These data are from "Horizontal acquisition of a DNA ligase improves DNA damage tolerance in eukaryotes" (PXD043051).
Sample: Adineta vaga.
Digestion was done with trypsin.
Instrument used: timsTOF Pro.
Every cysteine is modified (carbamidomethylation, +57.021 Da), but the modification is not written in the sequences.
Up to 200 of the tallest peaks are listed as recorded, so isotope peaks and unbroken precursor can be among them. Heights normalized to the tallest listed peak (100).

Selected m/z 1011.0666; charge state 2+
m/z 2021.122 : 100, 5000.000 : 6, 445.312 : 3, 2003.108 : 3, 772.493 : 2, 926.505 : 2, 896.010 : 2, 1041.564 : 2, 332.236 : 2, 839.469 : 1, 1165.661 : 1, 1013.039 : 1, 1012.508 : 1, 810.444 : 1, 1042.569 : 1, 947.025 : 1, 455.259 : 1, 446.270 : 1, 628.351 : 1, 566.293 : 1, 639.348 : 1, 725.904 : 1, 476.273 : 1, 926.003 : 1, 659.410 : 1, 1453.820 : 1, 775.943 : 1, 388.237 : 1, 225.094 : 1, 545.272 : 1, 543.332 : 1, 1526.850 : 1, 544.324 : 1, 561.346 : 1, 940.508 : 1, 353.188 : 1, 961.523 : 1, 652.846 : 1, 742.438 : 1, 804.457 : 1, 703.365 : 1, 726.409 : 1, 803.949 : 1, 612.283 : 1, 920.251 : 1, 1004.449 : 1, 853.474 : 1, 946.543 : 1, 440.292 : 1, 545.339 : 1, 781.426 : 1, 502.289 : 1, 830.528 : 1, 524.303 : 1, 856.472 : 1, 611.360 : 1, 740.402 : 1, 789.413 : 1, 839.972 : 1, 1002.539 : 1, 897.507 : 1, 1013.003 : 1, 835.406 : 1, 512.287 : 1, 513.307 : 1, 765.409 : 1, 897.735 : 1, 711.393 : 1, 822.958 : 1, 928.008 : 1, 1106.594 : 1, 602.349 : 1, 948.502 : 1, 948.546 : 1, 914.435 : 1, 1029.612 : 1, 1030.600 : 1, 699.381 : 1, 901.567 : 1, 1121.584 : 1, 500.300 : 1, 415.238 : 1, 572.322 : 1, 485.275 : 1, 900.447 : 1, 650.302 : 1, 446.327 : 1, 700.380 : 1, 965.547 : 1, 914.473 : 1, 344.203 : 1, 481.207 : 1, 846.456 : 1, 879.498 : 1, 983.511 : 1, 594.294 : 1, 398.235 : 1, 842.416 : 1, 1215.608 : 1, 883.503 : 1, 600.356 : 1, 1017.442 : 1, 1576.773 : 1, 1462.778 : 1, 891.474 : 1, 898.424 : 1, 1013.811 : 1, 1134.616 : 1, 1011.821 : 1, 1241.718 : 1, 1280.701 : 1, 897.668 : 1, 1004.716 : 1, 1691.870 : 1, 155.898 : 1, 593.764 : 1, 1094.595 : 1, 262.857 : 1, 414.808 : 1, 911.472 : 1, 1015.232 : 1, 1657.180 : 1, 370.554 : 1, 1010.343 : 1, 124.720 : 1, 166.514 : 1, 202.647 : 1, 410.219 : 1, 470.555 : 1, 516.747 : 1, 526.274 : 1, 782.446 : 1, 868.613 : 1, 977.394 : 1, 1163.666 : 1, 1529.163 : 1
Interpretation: MVLAGVGIDHQQLVDLGKK
Chance of being right: 0.90
Alternatives: none
PTMs: none | Monoisotopic mass: 2020.1139 Da | Bond coverage: 12 of 18 | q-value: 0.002 | Stretches of unproven order: M1-V2, G5-V6, H10-Q11, V14-D15, G17-K19
Peak labels: y3 at 332.236; b3 at 344.203; b4 at 415.238; y4 at 445.312; a7 at 600.356; b7 at 628.351; y6 at 659.410; y13 2+ at 725.904; y13 2+ M+1 at 726.409; y7 at 772.493; y15 2+ at 803.949; y15 2+ M+1 at 804.457; y16 2+ at 839.469; y16 2+ M+1 at 839.972; b9 at 856.472; y17 2+ at 896.010; precursor-NH3 2+ at 1002.539; b11 at 1121.584; y10 at 1165.661; y11 at 1280.701; precursor at 2021.122